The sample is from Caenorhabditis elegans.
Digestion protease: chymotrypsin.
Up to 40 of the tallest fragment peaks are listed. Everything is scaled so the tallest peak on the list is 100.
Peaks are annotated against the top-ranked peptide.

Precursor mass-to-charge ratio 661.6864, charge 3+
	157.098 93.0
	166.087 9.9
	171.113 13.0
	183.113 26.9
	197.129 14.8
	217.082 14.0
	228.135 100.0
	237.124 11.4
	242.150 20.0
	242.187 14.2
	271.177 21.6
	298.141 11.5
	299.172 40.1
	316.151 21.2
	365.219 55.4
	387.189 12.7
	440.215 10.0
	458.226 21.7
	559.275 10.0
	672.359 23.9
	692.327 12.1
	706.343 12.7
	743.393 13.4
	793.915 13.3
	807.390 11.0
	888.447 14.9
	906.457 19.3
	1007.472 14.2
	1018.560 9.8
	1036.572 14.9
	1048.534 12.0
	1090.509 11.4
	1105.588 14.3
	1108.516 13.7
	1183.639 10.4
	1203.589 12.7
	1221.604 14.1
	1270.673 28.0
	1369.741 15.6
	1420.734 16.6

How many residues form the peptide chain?
The peptide has 19 residues.

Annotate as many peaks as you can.
157.10 -> b(2) | 166.09 -> y(1) | 171.11 -> int. VA | 183.11 -> y(3)^2 | 217.08 -> int. TD | 228.14 -> b(3) | 237.12 -> y(2) | 242.15 -> int. VAA | 242.19 -> int. IK | 271.18 -> a(4) | 298.14 -> int. VTD-H2O | 299.17 -> b(4) | 316.15 -> int. VTD | 365.22 -> y(3) | 387.19 -> int. AVTD | 458.23 -> int. KEAE | 1018.56 -> y(9)-H2O | 1036.57 -> y(9) | 1183.64 -> y(10) | 1270.67 -> y(11) | 1369.74 -> y(12)

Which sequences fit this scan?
{"GVAAVTDVSFKEAETIKAF": "99%"}

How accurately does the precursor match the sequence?
The mass error is +0.7 ppm, as the calculated m/z is 661.6860.